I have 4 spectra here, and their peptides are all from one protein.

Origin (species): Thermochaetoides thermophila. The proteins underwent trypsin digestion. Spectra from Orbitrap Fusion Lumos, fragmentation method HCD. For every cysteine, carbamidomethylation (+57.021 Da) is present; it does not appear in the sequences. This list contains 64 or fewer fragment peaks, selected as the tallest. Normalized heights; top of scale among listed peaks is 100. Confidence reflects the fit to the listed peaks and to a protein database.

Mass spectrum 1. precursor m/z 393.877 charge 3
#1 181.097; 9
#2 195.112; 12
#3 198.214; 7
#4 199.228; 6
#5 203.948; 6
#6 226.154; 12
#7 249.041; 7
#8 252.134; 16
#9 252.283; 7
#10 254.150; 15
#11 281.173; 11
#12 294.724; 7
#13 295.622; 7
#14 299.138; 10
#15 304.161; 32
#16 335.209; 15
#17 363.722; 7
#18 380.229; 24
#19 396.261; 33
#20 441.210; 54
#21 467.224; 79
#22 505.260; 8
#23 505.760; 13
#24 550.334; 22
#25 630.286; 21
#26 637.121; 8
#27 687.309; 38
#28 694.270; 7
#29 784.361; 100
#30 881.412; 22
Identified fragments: 304.161 is y2 +ER | 467.224 is y3 +Y | 630.286 is y4 +Y | 687.309 is y5 +G | 784.361 is y6 +P | 881.412 is y7 +P | 441.210 is y7^2+ | 505.260 is y8^2+ +K | 396.261 is b4 | 550.334 is b6 +PG | 195.112 is int. PP | 226.154 is int. KP | 252.134 is int. PPG | 380.229 is int. KPPG
ID: GIKPPGYYER
ID confidence: 99%
Other contenders: none close

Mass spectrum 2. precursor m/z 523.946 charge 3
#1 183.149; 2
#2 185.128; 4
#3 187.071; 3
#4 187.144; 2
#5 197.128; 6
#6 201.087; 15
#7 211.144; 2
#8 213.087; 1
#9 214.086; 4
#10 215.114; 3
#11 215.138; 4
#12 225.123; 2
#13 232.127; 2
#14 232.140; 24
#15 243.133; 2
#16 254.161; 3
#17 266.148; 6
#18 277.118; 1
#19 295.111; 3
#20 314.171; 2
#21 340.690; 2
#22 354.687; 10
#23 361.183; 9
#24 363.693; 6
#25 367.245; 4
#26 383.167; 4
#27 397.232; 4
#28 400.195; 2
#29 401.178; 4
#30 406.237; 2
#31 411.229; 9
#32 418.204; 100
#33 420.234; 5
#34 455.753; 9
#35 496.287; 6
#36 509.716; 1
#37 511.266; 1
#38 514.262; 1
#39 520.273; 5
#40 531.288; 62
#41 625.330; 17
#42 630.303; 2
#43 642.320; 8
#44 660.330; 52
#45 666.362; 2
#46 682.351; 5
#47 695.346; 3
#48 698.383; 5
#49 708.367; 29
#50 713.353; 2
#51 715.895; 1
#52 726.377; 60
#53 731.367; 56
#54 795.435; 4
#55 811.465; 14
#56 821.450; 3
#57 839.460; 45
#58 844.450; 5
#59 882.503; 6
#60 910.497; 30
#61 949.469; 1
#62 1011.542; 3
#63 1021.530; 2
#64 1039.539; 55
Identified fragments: 232.140 is y2 +GR | 361.183 is y3 +E | 418.204 is y4 +G | 531.288 is y5 +I | 266.148 is y5^2+ | 660.330 is y6 +E | 731.367 is y7 +A | 844.450 is y8 +L | 254.161 is b2 +RP | 367.245 is b3 +I | 496.287 is b4 +E | 625.330 is b5 +E | 726.377 is b6 +T | 363.693 is b6^2+ | 839.460 is b7 +L | 420.234 is b7^2+ | 910.497 is b8 +A | 455.753 is b8^2+ | 1039.539 is b9 +E | 520.273 is b9^2+ | 215.114 is y2-17 | 400.195 is y4-18 | 401.178 is y4-17 | 514.262 is y5-17 | 642.320 is y6-18 | 713.353 is y7-18 | 708.367 is b6-18 | 354.687 is b6-18^2+ | 821.450 is b7-18 | 411.229 is b7-18^2+ | 1021.530 is b9-18 | 511.266 is b9-18^2+ | 698.383 is a6 | 811.465 is a7 | 882.503 is a8 | 1011.542 is a9 | 183.149 is int. PI-28 | 185.128 is int. LA | 187.071 is int. GE | 187.144 is int. TL-28 | 197.128 is int. TL-18 | 201.087 is int. AE | 211.144 is int. PI | 215.138 is int. TL | 225.123 is int. IE-18 | 243.133 is int. IE | 314.171 is int. LAE
ID: RPIEETLAEIGEGR
ID confidence: 99%
Other contenders: none close

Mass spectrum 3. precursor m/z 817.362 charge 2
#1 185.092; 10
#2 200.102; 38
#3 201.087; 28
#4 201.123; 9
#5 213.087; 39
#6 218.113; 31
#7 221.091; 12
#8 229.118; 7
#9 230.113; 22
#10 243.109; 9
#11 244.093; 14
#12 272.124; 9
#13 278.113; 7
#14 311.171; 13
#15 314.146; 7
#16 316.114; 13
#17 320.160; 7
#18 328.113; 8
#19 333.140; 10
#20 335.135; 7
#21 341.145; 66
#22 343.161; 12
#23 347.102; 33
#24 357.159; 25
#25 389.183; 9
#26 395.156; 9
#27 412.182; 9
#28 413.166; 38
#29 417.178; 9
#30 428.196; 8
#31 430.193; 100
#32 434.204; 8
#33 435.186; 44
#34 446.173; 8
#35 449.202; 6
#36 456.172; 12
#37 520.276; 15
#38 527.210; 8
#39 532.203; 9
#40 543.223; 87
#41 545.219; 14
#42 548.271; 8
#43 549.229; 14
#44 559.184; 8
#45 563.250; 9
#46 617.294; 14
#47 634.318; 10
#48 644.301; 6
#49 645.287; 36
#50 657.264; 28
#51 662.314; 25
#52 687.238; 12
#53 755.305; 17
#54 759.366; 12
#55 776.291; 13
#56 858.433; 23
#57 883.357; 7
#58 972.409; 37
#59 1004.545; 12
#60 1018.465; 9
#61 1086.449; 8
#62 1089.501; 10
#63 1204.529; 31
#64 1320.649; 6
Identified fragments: 218.113 is y2 +QA | 333.140 is y3 +D | 430.193 is y4 +P | 545.219 is y5 +D | 776.291 is y7 +CA | 972.409 is y9 +PV | 1086.449 is y10 +N | 221.091 is b2 +YG | 320.160 is b3 +V | 435.186 is b4 +D | 548.271 is b5 +I | 662.314 is b6 +N | 759.366 is b7 +P | 858.433 is b8 +V | 1018.465 is b9 +C | 1089.501 is b10 +A | 1204.529 is b11 +D | 200.102 is y2-18 | 201.087 is y2-17 | 316.114 is y3-17 | 412.182 is y4-18 | 413.166 is y4-17 | 527.210 is y5-18 | 417.178 is b4-18 | 644.301 is b6-18 | 645.287 is b6-17 | 520.276 is a5 | 634.318 is a6 | 185.092 is int. DP-28 | 201.123 is int. DI-28 | 213.087 is int. DP | 229.118 is int. DI | 244.093 is int. DQ | 272.124 is int. GVD | 311.171 is int. NPV | 328.113 is int. DPD | 341.145 is int. PDQ | 343.161 is int. DIN | 347.102 is int. CAD | 357.159 is int. PVC | 428.196 is int. PVCA | 446.173 is int. VCAD | 456.172 is int. DPDQ | 543.223 is int. PVCAD
ID: YGVDINPVCADPDQA
ID confidence: 99%
Other contenders: none close

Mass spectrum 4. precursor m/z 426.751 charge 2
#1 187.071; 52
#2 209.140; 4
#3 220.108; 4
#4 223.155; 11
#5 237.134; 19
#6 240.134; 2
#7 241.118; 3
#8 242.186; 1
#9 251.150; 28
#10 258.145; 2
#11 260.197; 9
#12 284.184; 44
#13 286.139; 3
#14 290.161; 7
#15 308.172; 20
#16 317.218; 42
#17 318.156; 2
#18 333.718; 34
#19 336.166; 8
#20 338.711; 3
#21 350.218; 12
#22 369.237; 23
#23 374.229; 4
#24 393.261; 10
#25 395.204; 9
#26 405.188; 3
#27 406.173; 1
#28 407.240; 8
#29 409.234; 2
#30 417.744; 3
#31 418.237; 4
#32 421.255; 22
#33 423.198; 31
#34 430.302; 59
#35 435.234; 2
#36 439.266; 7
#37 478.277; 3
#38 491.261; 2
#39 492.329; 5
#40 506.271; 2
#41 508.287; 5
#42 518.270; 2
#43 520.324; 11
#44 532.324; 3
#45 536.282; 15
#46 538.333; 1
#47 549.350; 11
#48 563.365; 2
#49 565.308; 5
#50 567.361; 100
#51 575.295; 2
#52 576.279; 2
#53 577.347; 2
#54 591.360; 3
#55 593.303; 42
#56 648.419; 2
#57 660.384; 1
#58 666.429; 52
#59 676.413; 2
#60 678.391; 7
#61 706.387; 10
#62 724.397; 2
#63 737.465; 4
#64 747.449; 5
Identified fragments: 260.197 is y2 +LK | 317.218 is y3 +G | 430.302 is y4 +L | 567.361 is y5 +H | 284.184 is y5^2+ | 666.429 is y6 +V | 333.718 is y6^2+ | 737.465 is y7 +A | 369.237 is y7^2+ | 187.071 is b2 +DA | 286.139 is b3 +V | 423.198 is b4 +H | 536.282 is b5 +L | 593.303 is b6 +G | 706.387 is b7 +L | 242.186 is y2-18 | 405.188 is b4-18 | 518.270 is b5-18 | 575.295 is b6-18 | 258.145 is a3 | 395.204 is a4 | 508.287 is a5 | 565.308 is a6 | 678.391 is a7 | 417.744 is precursor-18^2+ | 418.237 is precursor-17^2+ | 209.140 is int. VH-28 | 223.155 is int. HL-28 | 237.134 is int. VH | 251.150 is int. HL | 308.172 is int. AVH | 350.218 is int. VHL | 407.240 is int. VHLG | 421.255 is int. AVHL
ID: DAVHLGLK
ID confidence: 99%
Other contenders: none close

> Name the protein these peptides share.
NADH-ubiquinone oxidoreductase-like protein (CTHT_0016630, G0S2B3, Chaetomium thermophilum).

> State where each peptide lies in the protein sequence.
DAVHLGLK (15-22), RPIEETLAEIGEGR (153-166), GIKPPGYYER (167-176), YGVDINPVCADPDQA (185-199).

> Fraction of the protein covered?
They account for 47 of the protein's 199 residues (24%).